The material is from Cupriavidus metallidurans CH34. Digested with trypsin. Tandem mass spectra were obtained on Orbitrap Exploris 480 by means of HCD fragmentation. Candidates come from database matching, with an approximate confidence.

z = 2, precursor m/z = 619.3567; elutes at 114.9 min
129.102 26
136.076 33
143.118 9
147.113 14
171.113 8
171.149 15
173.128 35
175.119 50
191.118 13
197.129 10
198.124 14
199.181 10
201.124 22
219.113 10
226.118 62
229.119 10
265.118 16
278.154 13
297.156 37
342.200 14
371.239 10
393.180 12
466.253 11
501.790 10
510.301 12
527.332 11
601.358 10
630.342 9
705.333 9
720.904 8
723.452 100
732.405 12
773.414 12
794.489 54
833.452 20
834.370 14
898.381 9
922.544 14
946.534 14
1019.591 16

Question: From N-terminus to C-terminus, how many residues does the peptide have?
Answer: The peptide has 12 residues.

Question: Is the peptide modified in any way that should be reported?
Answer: Modifications to report: none.

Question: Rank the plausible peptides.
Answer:
- FAPQAPVGVPVR (confidence 0.99)

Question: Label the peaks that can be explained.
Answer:
175.12 y1
191.12 a2
219.11 b2
297.16 internal APQ
371.24 y3
501.79 y10-NH3 2+
510.30 y10 2+
527.33 y5
723.45 y7
794.49 y8
922.54 y9
1019.59 y10

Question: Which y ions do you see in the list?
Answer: y1, y3, y5, y7, y8, y9 and y10.

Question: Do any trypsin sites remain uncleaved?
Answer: Missed cleavages: none.